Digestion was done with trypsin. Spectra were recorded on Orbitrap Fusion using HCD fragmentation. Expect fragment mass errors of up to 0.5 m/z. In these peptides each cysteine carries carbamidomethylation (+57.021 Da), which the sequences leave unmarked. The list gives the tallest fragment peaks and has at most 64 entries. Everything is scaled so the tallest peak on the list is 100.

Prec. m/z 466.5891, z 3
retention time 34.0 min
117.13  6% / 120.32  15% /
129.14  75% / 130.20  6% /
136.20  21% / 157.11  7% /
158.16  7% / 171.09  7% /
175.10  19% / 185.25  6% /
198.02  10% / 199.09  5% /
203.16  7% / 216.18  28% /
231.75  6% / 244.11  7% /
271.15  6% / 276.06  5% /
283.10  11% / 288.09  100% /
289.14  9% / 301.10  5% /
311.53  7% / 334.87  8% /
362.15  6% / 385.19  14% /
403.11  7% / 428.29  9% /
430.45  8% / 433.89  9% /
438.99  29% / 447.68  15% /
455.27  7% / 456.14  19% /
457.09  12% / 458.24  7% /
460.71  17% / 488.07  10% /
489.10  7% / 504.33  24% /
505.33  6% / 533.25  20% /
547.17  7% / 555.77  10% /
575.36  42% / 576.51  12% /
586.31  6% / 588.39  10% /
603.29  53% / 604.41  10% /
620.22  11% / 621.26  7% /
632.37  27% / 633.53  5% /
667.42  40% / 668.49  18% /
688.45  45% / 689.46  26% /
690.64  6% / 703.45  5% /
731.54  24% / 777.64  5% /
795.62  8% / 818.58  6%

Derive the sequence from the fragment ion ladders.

Neutral mass 1396.745 Da (precursor m/z 466.5891, 3+).

The y series goes from the C-terminus, and its starting value is water plus a proton (19.018):
y1 175.10: +156.08 = R
y2 288.09: +112.99 = L/I
y3 403.11: +115.02 = D
y4 504.33: +101.22 = T
y5 667.42: +163.09 = Y
MH+ - last y ion: 730.33 = an unassigned stretch

The b series goes from the N-terminus, and its starting value is a proton (1.007):
b ion 385.19: +384.18 = an unassigned stretch
b ion 456.14: +70.95 = A
b ion 603.29: +147.15 = F
b ion 731.54: +128.25 = K/Q

Partial sequence: {384.18}AF(K/Q)YTDLR. Each L may be isoleucine.

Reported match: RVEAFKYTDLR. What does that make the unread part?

384.18 = RVE (calculated 384.212)
Peptide mass: 1396.746 Da (calculated).

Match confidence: almost certain
Fragment ions:
129.14,a_1
136.20,imm. Y
157.11,y_1-H2O
175.10,y_1
271.15,y_2-NH3
288.09,y_2
385.19,b_3
403.11,y_3
447.68,b_7++
456.14,b_4
460.71,prec-H2O+++
504.33,y_4
505.33,y_4 isotope
555.77,b_9++
603.29,b_5
604.41,b_5 isotope
667.42,y_5
668.49,y_5 isotope
731.54,b_6